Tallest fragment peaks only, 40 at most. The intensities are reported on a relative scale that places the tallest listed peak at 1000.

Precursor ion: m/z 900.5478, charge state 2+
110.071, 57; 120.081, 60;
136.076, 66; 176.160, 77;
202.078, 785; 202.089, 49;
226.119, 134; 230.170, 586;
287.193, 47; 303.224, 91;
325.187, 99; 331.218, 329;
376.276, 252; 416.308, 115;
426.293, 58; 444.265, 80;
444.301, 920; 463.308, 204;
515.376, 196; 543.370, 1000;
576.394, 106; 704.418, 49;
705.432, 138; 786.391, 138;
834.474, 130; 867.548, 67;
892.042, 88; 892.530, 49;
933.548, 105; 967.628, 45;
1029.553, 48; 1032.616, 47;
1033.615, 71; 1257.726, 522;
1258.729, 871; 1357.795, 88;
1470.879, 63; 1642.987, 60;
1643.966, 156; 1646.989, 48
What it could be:
* (tmt)-TLVPQVVEELSK(tmt) 99%
Elemental formula: C76[13C]8H144N16[15N]2O24; Calculated monoisotopic mass: 1799.0810 Da; Bond coverage: 10 of 11; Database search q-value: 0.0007; Source protein: methylmalonyl-CoA mutase (EU348_13470, A0A411DP90); Residues: 644-655; Neutral mass: 1799.081 Da
Peak identities: 226.119 [int. PQ], 230.170 [cleaved tag], 303.224 [a1], 325.187 [int. VPQ], 331.218 [b1], 376.276 [y1], 416.308 [a2], 426.293 [b2-H2O], 444.301 [b2], 463.308 [y2], 515.376 [a3], 543.370 [b3], 576.394 [y3], 705.432 [y4], 834.474 [y5], 867.548 [b6], 892.042 [prec-NH3²⁺], 933.548 [y6], 1032.616 [y7], 1257.726 [y9]

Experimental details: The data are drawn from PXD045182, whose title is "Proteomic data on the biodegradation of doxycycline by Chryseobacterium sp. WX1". Sample from Chryseobacterium sp. P567. The sample: strain: WX1; material: cells; time: 24 h; medium: doxycycline degradation medium. The proteins were cleaved with trypsin. Which instrument and fragmentation? Orbitrap Exploris 480 and HCD.